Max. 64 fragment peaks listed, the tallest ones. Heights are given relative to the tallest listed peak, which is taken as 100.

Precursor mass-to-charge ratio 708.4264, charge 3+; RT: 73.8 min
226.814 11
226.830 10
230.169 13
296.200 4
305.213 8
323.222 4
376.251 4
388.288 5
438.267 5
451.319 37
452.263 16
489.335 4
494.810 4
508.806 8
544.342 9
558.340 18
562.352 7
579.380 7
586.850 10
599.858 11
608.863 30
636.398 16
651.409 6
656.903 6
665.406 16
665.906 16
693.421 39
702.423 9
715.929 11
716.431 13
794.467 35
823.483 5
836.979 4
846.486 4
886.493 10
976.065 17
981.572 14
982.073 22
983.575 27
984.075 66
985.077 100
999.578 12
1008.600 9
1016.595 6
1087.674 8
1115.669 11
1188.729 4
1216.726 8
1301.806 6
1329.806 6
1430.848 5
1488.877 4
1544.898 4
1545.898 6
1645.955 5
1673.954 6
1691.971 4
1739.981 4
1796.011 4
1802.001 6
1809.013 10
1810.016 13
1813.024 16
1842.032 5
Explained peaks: 451.319 [y1 +K[+304.2071]] | 579.380 [y2 +Q] | 636.398 [y3 +G] | 693.421 [y4 +G] | 794.467 [y5 +T] | 1008.600 [y7 +TL] | 376.251 [b1 +[+304.2071]-A] | 489.335 [b2 +L] | 323.222 [b3 2+ +R] | 452.263 [b5 2+ +EE] | 1016.595 [b6 +L] | 508.806 [b6 2+] | 1115.669 [b7 +V] | 558.340 [b7 2+] | 1216.726 [b8 +T] | 608.863 [b8 2+] | 1329.806 [b9 +L] | 665.406 [b9 2+] | 1430.848 [b10 +T] | 715.929 [b10 2+] | 1544.898 [b12 +GG] | 836.979 [b13 2+ +Q] | 562.352 [y2-NH3] | 886.493 [b5-NH3] | 999.578 [b6-NH3] | 599.858 [b8-H2O 2+] | 1087.674 [a7] | 1188.729 [a8] | 1301.806 [a9] | 702.423 [parent-H2O 3+] | 305.213 [cleaved tag] | 665.906 [b9 2+ isotope] | 716.431 [b10 2+ isotope] | 1545.898 [b12 isotope]
Likeliest peptide: [+304.2071]-ALREELVTLTGGQK[+304.2071] - high, 99%
Formula: C81[13C]14H165N21[15N]4O28 | Monoisotopic mass: 2122.2607 Da

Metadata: The digest was prepared with trypsin. Mass spectrometer used: Orbitrap Fusion Lumos.